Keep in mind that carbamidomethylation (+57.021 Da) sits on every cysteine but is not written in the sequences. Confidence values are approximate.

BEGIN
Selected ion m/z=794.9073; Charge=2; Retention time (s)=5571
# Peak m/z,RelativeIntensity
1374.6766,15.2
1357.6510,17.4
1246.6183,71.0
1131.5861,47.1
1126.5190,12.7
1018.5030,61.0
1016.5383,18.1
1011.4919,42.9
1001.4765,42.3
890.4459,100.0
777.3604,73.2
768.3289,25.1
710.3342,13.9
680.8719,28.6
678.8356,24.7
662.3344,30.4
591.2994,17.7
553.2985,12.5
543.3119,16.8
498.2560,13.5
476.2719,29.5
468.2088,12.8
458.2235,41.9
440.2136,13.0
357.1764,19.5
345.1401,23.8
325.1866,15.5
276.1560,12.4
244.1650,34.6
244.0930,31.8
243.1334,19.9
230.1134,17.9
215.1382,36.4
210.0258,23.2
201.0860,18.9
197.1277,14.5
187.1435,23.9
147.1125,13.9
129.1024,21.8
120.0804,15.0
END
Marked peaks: y1 +K 147.1125, y2 +E 276.1560, y4 +SL 476.2719, y5 +D 591.2994, y6 +A 662.3344, y7 +D 777.3604, y8 +L 890.4459, y9 +Q 1018.5030, y10 +L 1131.5861, y11 +D 1246.6183, y12 +Q 1374.6766, b2 +LT 215.1382, b4 +QD 458.2235, y1-18 129.1024, y9-17 1001.4765, y12-17 1357.6510, y12-18^2 678.8356, b2-18 197.1277, b3-18 325.1866, b4-18 440.2136, b5-18 553.2985, a2 187.1435, TQ internal 230.1134, LE internal 243.1334, QD internal 244.0930, TQD internal 345.1401, QDL internal 357.1764
Plausible peptides:
1. LTQDLQLDADSLEK (confident)
Modified residues: none
Chemical formula: C67H113N17O27
Monoisotopic mass: 1587.7992 Da
Error: +0.5 ppm
Share of listed intensity explained: 75%
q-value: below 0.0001
From protein: Recombination-associated protein RdgC (rdgC, Q9HYX7)
Protein positions: 11-24
Organism: Pseudomonas aeruginosa
Measured neutral mass: 1587.800 Da
Residues whose order the peaks leave open: L1-T2, S11-L12

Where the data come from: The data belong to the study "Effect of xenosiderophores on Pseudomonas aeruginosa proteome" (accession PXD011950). The sample originates from Pseudomonas aeruginosa PAO1. The study asks how Pseudomonas aeruginosa changes its proteome when it senses siderophores made by other microbes (xenosiderophores). PAO1 was grown under iron starvation with or without different xenosiderophores, and cell lysates were analysed by shotgun proteomics in biological triplicates. Sample details: strain: PAO1; material: cell lysate; medium: iron-starvation medium. Digested with trypsin. Measured on Q Exactive.